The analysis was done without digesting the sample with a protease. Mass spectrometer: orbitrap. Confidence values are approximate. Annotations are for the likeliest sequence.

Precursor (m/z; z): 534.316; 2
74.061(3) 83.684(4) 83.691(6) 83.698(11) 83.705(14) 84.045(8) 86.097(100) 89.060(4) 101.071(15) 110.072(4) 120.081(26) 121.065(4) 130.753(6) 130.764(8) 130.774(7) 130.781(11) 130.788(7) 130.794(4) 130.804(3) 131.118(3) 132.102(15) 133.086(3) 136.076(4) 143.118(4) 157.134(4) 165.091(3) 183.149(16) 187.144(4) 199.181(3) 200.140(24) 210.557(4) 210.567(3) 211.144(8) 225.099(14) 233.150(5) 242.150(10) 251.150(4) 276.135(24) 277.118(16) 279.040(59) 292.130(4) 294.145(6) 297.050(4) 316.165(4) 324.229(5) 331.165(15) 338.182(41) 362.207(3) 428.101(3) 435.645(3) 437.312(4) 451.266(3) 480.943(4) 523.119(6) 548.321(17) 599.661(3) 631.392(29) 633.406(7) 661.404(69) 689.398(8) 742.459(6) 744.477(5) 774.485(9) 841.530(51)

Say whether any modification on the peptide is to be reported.
No, none to report.

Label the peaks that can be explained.
294.15 (y2 +QF) | 225.10 (b2 +SH) | 338.18 (b3 +I) | 548.32 (b5 +PL) | 661.40 (b6 +I) | 774.49 (b7 +I) | 276.14 (y2-H2O) | 277.12 (y2-NH3) | 633.41 (a6) | 324.23 (IPL internal) | 437.31 (IPLI internal) | 84.05 (imm(Q-NH3)) | 86.10 (imm(L/I)) | 101.07 (imm(Q)) | 110.07 (imm(H)) | 120.08 (imm(F))

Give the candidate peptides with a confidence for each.
SHIPLIIQF
Match confidence: high, 99%

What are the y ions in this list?
y2.

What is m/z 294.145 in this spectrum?
m/z 294.145 is assigned as y2, that is, the last 2 residues (QF), charge 1+.